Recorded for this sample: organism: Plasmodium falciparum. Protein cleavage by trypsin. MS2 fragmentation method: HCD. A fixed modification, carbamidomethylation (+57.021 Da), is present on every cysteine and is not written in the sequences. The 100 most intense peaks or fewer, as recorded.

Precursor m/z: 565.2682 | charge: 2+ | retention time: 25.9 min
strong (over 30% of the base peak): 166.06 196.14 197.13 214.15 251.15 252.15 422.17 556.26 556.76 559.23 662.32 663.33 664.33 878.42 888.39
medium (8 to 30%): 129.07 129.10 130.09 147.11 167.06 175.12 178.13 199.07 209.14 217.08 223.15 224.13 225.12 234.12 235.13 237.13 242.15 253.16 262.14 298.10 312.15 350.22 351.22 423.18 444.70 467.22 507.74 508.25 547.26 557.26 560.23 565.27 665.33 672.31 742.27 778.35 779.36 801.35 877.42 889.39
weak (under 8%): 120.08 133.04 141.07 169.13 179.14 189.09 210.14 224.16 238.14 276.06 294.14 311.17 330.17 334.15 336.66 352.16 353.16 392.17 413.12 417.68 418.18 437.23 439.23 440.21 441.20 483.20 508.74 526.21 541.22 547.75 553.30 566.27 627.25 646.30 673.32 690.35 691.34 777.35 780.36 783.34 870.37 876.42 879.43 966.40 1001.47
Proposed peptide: QLSELHCDK, 0.99
PTMs: only the fixed ones
Chemical formula: C46H76N14O17S
Precursor error: -1.3 ppm
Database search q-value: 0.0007
Observed mass: 1128.522 Da
Termini: one end was not made by the enzyme
Residues whose order the peaks leave open: none
Peak labels:
147.11,y1
262.14,y2
422.17,y3
559.23,y4
672.31,y5
336.66,y5^2+
801.35,y6
888.39,y7
444.70,y7^2+
1001.47,y8
242.15,b2
129.10,y1-H2O
130.09,y1-NH3
541.22,y4-H2O
783.34,y6-H2O
392.17,y6-H2O^2+
870.37,y7-H2O
224.13,b2-H2O
225.12,b2-NH3
311.17,b3-H2O
312.15,b3-NH3
440.21,b4-H2O
441.20,b4-NH3
553.30,b5-H2O
690.35,b6-H2O
691.34,b6-NH3
966.40,b8-NH3
483.20,b8-H2O^2+
214.15,a2
556.26,p-H2O^2+
565.27,p^2+
330.17,internal-LSE
413.12,internal-HCD
467.22,internal-SELH
526.21,internal-LHCD
133.04,C(cam) immonium
560.23,y4 13C
673.32,y5 13C
889.39,y7 13C